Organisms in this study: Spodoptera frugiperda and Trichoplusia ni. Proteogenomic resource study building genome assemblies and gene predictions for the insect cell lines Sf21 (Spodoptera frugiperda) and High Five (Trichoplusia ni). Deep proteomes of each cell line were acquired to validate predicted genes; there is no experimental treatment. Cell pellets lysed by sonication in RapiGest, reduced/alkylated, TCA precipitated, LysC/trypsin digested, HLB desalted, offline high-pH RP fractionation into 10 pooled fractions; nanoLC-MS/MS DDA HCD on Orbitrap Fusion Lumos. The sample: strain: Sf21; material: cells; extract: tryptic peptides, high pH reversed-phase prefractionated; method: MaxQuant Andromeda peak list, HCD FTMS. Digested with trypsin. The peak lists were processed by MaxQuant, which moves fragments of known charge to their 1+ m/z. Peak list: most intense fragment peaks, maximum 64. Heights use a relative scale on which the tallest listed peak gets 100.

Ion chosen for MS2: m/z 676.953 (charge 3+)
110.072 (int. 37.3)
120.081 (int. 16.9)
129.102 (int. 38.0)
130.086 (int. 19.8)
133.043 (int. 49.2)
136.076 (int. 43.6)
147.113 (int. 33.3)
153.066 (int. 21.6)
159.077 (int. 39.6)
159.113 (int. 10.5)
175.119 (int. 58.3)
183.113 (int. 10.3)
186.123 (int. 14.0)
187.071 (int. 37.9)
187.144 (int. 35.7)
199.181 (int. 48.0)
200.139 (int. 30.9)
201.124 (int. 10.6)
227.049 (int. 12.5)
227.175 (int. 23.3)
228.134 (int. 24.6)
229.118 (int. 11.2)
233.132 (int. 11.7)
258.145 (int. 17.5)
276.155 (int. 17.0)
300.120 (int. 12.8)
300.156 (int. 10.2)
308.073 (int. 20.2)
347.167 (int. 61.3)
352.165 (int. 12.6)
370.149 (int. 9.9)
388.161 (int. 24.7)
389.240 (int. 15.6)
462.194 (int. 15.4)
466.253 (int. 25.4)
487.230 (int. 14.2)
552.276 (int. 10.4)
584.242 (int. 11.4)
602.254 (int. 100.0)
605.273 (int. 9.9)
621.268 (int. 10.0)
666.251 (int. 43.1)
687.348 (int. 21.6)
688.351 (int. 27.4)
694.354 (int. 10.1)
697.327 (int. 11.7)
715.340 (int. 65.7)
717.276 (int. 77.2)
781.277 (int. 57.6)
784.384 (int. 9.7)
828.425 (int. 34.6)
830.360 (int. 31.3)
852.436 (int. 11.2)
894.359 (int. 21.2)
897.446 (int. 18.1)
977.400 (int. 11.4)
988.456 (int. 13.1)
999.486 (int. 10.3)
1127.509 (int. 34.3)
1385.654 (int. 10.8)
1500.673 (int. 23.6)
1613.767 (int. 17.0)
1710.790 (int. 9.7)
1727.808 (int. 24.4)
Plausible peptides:
1. YSHVDLIC[+57.0215]M[+15.9949]IDGM[+15.9949]DGDR | 99%
Modified residues: carbamidomethylation on C8, oxidation on M9 and oxidation on M13
Molecular formula: C82H129N23O31S3
Theoretical neutral mass: 2027.8387 Da
Explained intensity: 50%
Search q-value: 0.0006
Order not shown by the fragments: Y1-H3, G12-M13, G15-D16
Matched peaks: y1 = 175.119 | y3 = 347.167 | y4 = 462.194 | y6 = 666.251 | y7 = 781.277 | y8 = 894.359 | b3 = 388.161 | b4 = 487.230 | b5 = 602.254 | b6 = 715.340 | b7 = 828.425 | b8 = 988.456 | y7-CH4SO = 717.276 | y8-CH4SO = 830.360 | y9-CH4SO = 977.400 | b3-H2O = 370.149 | b5-H2O = 584.242 | b6-H2O = 697.327 | a6 = 687.348 | imm. H = 110.072 | imm. C(cam) = 133.043 | imm. Y = 136.076